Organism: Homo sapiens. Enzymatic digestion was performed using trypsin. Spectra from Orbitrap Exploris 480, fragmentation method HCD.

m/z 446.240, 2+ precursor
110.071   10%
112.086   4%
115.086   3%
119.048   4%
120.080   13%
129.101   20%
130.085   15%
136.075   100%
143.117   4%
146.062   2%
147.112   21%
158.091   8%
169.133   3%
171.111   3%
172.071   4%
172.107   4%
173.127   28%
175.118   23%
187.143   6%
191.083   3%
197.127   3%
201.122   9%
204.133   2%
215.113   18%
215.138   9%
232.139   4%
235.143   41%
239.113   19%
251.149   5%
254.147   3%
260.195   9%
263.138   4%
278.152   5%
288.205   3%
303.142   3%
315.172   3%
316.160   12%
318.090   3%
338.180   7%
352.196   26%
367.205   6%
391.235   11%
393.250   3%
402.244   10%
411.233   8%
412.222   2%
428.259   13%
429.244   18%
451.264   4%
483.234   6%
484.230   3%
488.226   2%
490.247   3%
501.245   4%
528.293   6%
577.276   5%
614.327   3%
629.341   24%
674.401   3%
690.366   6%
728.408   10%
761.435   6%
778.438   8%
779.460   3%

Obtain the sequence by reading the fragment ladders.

At charge 2+, a precursor m/z of 446.240 gives a neutral mass of 890.465 Da.

From the C-terminus, the y series, with water plus one proton (19.018) as its origin:
y1 147.112: +128.094 = K
y2 278.152: +131.040 = M
y3 391.235: +113.083 = L/I
y4 528.293: +137.058 = H
y5 629.341: +101.048 = T
y6 728.408: +99.067 = V
The last y ion falls 163.06 short of MH+, which corresponds to Y

Reading the b ions from the N-terminus, with a proton (1.007) as the start:
b2 263.138: +262.131 = a gap (could be V + Y, in either order)
b4 501.245: +238.107 = a gap (could be H + T, in either order)
b5 614.327: +113.082 = L/I
Remainder from the last b ion to MH+ minus water: 259.14 = a gap (could be K + M, in either order)

Match: YVTHLMK, calculated mass 890.468 Da. The masses do not tell L from I, so that choice is not read from the ladders.

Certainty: near certain
Peaks accounted for:
imm H 110.071
y1-H2O 129.101
y1-NH3 130.085
imm Y 136.075
y1 147.112
int. VT-CO 173.127
int. VT 201.122
a2 235.143
int. TH 239.113
int. HL 251.149
b2 263.138
y2 278.152
y5++ 315.172
int. VTH 338.180
int. THL 352.196
y3 391.235
int. VTHL 451.264
b4-H2O 483.234
b4 501.245
y4 528.293
b5 614.327
y5 629.341
y6 728.408